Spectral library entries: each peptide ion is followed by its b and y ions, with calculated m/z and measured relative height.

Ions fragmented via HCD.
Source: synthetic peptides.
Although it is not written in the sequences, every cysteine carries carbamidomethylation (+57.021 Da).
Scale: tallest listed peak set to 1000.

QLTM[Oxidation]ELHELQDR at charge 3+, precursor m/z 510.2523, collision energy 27
• 175.119 -> I=158 [y1]
• 242.150 -> I=53 [b2]
• 290.146 -> I=53 [y2]
• 399.199 -> I=211 [y6^2]
• 418.204 -> I=132 [y3]
• 455.741 -> I=263 [y7^2]
• 520.262 -> I=316 [y8^2]
• 531.289 -> I=237 [y4]
• 593.780 -> I=500 [y9^2]
• 644.304 -> I=1000 [y10^2]
• 660.331 -> I=290 [y5]
• 700.846 -> I=105 [y11^2]
• 797.390 -> I=158 [y6]

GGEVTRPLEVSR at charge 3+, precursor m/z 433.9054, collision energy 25
• 115.050 -> I=140 [b2]
• 175.119 -> I=10 [y1]
• 244.093 -> I=170 [b3]
• 262.151 -> I=20 [y2]
• 343.161 -> I=20 [b4]
• 350.703 -> I=30 [y6^2]
• 361.219 -> I=60 [y3]
• 428.754 -> I=110 [y7^2]
• 479.277 -> I=940 [y8^2]
• 490.262 -> I=80 [y4]
• 528.812 -> I=1000 [y9^2]
• 593.333 -> I=280 [y10^2]
• 600.310 -> I=10 [b6]
• 603.346 -> I=20 [y5]
• 700.399 -> I=70 [y6]

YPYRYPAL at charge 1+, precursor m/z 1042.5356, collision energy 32
• 261.123 -> I=230 [b2]
• 300.192 -> I=200 [y3]
• 424.187 -> I=80 [b3]
• 463.255 -> I=140 [y4]
• 580.288 -> I=1000 [b4]
• 619.356 -> I=160 [y5]
• 743.351 -> I=440 [b5]
• 782.420 -> I=90 [y6]
• 879.472 -> I=70 [y7]
• 911.441 -> I=140 [b7]

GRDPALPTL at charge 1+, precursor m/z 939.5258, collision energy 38
• 214.130 -> I=240 [b2]
• 233.150 -> I=120 [y2]
• 329.157 -> I=1000 [b3]
• 330.202 -> I=300 [y3]
• 443.286 -> I=50 [y4]
• 497.247 -> I=150 [b5]
• 610.331 -> I=240 [b6]
• 808.431 -> I=60 [b8]

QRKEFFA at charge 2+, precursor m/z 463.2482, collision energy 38
• 237.123 -> I=428 [y2]
• 271.656 -> I=91 [b4^2]
• 285.167 -> I=182 [b2]
• 345.190 -> I=104 [b5^2]
• 413.262 -> I=273 [b3]
• 418.724 -> I=39 [b6^2]
• 542.305 -> I=1000 [b4]
• 689.373 -> I=506 [b5]

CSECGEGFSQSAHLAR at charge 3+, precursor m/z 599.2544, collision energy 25
• 175.119 -> I=135 [y1]
• 246.156 -> I=54 [y2]
• 248.070 -> I=297 [b2]
• 327.688 -> I=54 [y6^2]
• 359.240 -> I=54 [y3]
• 377.113 -> I=189 [b3]
• 435.233 -> I=243 [y8^2]
• 496.299 -> I=162 [y4]
• 508.767 -> I=54 [y9^2]
• 537.143 -> I=54 [b4]
• 537.278 -> I=432 [y10^2]
• 567.336 -> I=54 [y5]
• 601.799 -> I=189 [y11^2]
• 630.310 -> I=811 [y12^2]
• 654.368 -> I=135 [y6]
• 710.325 -> I=1000 [y13^2]
• 774.847 -> I=838 [y14^2]
• 818.363 -> I=297 [y15^2]
• 1073.549 -> I=81 [y10]

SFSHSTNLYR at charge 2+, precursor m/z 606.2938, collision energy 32
• 175.119 -> I=240 [y1]
• 235.108 -> I=180 [b2]
• 322.140 -> I=10 [b3]
• 338.182 -> I=50 [y2]
• 377.198 -> I=80 [y6^2]
• 445.728 -> I=420 [y7^2]
• 451.266 -> I=20 [y3]
• 489.244 -> I=330 [y8^2]
• 546.231 -> I=40 [b5]
• 562.778 -> I=50 [y9^2]
• 565.309 -> I=90 [y4]
• 666.357 -> I=290 [y5]
• 753.389 -> I=1000 [y6]
• 761.321 -> I=20 [b7]
• 874.405 -> I=40 [b8]
• 890.448 -> I=270 [y7]
• 977.480 -> I=380 [y8]